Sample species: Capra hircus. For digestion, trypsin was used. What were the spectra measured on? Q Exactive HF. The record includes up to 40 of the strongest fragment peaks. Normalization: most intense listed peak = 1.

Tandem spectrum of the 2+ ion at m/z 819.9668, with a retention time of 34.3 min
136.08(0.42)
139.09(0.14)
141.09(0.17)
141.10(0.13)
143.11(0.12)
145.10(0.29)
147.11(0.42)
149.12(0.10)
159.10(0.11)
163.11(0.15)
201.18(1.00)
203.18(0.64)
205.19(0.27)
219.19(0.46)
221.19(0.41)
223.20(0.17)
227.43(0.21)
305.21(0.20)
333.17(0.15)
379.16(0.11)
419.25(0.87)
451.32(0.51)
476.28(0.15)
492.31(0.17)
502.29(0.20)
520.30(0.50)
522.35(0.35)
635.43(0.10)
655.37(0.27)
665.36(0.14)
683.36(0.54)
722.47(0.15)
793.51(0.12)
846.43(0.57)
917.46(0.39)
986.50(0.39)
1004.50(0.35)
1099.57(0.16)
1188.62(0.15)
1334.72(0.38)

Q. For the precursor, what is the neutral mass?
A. M = (m/z − 1.00728) × 2 = 1637.919 Da.

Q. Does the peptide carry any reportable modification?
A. Yes, record an iTRAQ 8-plex tag on the N-terminus and an iTRAQ 8-plex tag on K9.

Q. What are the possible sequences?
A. {"(itraq8)-NTYYASIAK(itraq8)": "high, 99%"}

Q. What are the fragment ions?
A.
136.08  immonium Y
305.21  intact tag
419.25  b1
451.32  y1
492.31  a2
502.29  b2-H2O
520.30  b2
522.35  y2
655.37  a3
665.36  b3-H2O
683.36  b3
722.47  y4
793.51  y5
846.43  b4
917.46  b5
1004.50  b6
1099.57  b7-H2O
1188.62  b8

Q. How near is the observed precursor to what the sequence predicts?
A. The calculated m/z is 819.9692, so the error is -2.9 ppm.

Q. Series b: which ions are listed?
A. b1, b2, b3, b4, b5, b6 and b8.

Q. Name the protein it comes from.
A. Medium-chain specific acyl-CoA dehydrogenase, mitochondrial (LOC102179380, A0A452EIK9), residues 395 to 403; number of other genes with the same peptide: 1.

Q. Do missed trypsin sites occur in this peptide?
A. None present.